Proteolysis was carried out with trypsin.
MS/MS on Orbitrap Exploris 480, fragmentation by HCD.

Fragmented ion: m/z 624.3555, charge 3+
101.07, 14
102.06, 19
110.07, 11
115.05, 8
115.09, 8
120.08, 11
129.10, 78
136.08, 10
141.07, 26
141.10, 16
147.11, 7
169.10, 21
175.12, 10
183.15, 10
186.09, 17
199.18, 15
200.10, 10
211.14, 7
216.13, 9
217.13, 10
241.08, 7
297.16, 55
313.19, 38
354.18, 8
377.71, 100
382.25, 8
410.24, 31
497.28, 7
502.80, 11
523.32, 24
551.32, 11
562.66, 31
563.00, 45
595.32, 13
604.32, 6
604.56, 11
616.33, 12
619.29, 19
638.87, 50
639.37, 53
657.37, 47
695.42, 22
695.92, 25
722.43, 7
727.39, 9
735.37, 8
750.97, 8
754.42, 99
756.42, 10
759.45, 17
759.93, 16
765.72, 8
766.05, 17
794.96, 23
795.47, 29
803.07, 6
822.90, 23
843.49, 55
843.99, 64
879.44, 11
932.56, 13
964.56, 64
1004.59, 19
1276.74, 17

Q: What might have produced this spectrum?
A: GGAPAQLPSKPLPPSQAVR
Probability: 0.99

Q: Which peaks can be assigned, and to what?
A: 175.12 is y1 +R, 657.37 is y6, 754.42 is y7 +P, 377.71 is y7^2, 964.56 is y9 +PL, 1276.74 is y12 +PSK, 638.87 is y12^2, 695.42 is y13^2 +L, 759.45 is y14^2 +Q, 794.96 is y15^2 +A, 843.49 is y16^2 +P, 562.66 is y16^3, 115.05 is b2 +GG, 186.09 is b3 +A, 354.18 is b5 +PA, 595.32 is b7 +QL, 297.16 is internal PAQ, 313.19 is internal AQL, 410.24 is internal PAQL, 523.32 is internal PSKPL, 101.07 is immonium Q, 563.00 is y16^3 M+1, 639.37 is y12^2 M+1, 695.92 is y13^2 M+1, 795.47 is y15^2 M+1, 843.99 is y16^2 M+1